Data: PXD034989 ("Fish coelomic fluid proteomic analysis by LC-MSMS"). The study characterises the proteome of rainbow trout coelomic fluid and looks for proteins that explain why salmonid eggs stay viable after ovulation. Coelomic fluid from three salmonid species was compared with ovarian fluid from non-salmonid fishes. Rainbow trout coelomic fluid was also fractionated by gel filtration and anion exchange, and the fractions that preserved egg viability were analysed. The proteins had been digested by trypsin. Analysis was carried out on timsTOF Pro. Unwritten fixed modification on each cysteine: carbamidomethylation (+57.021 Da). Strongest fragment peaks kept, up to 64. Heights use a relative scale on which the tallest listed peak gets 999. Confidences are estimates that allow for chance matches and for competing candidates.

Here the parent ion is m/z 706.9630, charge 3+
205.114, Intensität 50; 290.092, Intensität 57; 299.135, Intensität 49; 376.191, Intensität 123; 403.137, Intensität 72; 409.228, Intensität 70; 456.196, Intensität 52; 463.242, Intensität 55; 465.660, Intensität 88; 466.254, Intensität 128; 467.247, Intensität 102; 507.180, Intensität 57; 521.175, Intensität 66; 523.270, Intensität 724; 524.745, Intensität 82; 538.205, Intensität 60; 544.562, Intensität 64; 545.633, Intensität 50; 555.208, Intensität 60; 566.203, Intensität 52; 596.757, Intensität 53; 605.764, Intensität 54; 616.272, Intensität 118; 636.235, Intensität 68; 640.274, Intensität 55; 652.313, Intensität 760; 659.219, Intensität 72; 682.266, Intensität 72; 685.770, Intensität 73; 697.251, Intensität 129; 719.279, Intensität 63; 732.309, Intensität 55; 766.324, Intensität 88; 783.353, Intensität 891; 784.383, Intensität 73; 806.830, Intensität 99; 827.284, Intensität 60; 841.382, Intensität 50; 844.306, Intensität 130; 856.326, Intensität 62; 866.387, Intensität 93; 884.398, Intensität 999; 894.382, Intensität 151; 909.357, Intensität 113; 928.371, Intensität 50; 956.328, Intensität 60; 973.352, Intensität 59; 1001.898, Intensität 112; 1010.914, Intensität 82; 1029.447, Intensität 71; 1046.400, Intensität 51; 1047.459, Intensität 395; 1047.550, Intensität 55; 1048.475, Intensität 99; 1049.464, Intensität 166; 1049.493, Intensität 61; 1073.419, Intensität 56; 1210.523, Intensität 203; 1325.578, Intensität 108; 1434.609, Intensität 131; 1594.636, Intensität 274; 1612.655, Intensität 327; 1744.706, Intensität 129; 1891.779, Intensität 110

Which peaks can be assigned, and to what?
403.137: internal CQN, 409.228: y(3)+, 466.254: y(4)+, 523.270: y(5)+, 566.203: internal CQNY, 596.757: y(10)-H2O++, 605.764: y(10)++, 652.313: y(6)+, 766.324: y(7)-NH3+, 783.353: y(7)+, 806.830: y(13)++, 866.387: y(8)-H2O+, 884.398: y(8)+, 909.357: b(7)+, 1001.898: y(16)-NH3++, 1029.447: y(9)-H2O+, 1047.459: y(9)+, 1210.523: y(10)+, 1434.609: y(12)-H2O+, 1594.636: y(13)-H2O+, 1612.655: y(13)+

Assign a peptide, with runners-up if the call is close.
VEFMCQNYYTMEGGPHR (prob. 0.99)

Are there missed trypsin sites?
Count: 0.

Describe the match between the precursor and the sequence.
The error is -4.0 ppm relative to the theoretical m/z of 706.9659.